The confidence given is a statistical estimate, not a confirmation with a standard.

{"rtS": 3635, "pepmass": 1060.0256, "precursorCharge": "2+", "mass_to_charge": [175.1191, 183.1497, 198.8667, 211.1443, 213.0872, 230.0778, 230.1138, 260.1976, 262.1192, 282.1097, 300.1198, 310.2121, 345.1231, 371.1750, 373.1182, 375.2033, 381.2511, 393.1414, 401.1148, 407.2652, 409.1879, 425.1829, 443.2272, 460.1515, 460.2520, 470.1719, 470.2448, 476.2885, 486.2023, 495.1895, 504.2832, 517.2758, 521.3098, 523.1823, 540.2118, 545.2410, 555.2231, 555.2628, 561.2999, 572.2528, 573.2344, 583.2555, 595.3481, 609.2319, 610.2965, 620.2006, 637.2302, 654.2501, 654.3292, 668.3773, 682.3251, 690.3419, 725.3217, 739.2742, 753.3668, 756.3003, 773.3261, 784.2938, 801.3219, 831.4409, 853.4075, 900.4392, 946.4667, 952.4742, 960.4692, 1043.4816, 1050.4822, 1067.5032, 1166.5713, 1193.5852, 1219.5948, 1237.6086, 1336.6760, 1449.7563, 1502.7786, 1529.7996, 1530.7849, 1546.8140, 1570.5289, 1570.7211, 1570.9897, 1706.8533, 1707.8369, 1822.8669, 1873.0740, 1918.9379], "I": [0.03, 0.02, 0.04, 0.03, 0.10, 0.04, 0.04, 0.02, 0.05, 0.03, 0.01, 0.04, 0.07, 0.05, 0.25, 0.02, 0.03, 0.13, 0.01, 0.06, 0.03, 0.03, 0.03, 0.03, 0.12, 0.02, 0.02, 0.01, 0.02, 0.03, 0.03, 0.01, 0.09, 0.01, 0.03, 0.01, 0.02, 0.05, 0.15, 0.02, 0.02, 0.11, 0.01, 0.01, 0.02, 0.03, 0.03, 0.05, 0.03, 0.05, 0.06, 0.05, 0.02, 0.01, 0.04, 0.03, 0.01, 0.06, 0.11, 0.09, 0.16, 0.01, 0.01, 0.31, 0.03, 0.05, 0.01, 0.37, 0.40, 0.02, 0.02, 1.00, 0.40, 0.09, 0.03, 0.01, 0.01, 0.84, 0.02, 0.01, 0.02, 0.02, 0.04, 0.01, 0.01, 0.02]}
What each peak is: 175.1191 (y1 +R), 460.2520 (y4 +PTS), 561.2999 (y5 +T), 690.3419 (y6 +E), 853.4075 (y7 +Y), 952.4742 (y8 +V), 1067.5032 (y9 +D), 1166.5713 (y10 +V), 1237.6086 (y11 +A), 1336.6760 (y12 +V), 1449.7563 (y13 +L), 1546.8140 (y14 +P), 1706.8533 (y15 +C[Carbamidomethyl]), 1918.9379 (y17 +PD), 573.2344 (b5), 443.2272 (y4-NH3), 1050.4822 (y9-NH3), 1219.5948 (y11-H2O), 610.2965 (y11-H2O²⁺), 1529.7996 (y14-NH3), 555.2231 (b5-H2O), 545.2410 (a5), 183.1497 (PL-CO internal), 211.1443 (PL internal), 213.0872 (PD internal), 282.1097 (SPD-H2O internal), 300.1198 (SPD internal), 310.2121 (PLV internal), 371.1750 (C[Carbamidomethyl]PL internal), 373.1182 (PDC[Carbamidomethyl] internal), 381.2511 (PLVA internal), 460.1515 (SPDC[Carbamidomethyl] internal), 470.1719 (PDC[Carbamidomethyl]P internal), 470.2448 (C[Carbamidomethyl]PLV internal), 486.2023 (DC[Carbamidomethyl]PL internal), 583.2555 (PDC[Carbamidomethyl]PL internal), 595.3481 (PLVAVD internal), 682.3251 (PDC[Carbamidomethyl]PLV internal)
Assignment: LSPDC[Carbamidomethyl]PLVAVDVYETPTSR, 99%
Mods: carbamidomethylation on C5
Molecular formula: C92H147N23O32S
Calculated monoisotopic mass: 2118.0303 Da
Precursor mass error: +3.0 ppm
Explained intensity: 74%
Bonds covered: 14 of 18
Observed mass: 2118.037 Da
Stretches of unproven order: L1-S2, P3-D4, P16-S18

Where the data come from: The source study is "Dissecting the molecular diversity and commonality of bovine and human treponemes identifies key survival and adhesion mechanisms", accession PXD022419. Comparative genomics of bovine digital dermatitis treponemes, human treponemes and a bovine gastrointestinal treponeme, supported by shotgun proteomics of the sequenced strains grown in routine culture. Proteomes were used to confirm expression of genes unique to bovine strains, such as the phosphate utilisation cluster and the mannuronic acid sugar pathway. Sample details: organism: Treponema phagedenis; material: cell pellet. Proteolytic enzyme: trypsin. Instrument used: Q Exactive.